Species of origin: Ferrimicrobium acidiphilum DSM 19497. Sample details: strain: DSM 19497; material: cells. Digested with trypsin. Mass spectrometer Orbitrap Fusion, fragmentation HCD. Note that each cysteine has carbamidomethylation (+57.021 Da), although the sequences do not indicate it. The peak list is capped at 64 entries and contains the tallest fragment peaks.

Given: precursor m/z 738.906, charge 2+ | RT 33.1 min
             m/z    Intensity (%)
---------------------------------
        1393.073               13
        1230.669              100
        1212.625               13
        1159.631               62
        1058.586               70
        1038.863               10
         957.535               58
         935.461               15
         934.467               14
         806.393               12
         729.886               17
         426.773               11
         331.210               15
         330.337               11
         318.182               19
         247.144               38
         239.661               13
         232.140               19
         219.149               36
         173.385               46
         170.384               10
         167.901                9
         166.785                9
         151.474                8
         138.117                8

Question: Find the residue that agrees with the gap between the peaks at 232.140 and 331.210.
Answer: Taking the difference yields 99.070, in agreement with valine (V), residue mass 99.068.

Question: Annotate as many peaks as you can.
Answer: 232.140 [y2]; 331.210 [y3]; 957.535 [y9]; 1058.586 [y10]; 1159.631 [y11]; 1230.669 [y12]; 247.144 [b2]; 318.182 [b3]; 219.149 [a2]

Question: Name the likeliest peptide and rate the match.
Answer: {"FVATTGDEIVLVGR": "near certain, 99%"}

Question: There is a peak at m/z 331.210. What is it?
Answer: That peak, m/z 331.210, is y3: the last 3 residues (VGR), charge 1+.

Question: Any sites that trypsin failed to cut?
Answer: Zero missed sites.

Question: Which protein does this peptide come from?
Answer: Prolyl tripeptidyl peptidase (ptpA2, A0A0D8FVB9), residues 136 to 149.

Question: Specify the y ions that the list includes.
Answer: y2, y3, y9, y10, y11 and y12.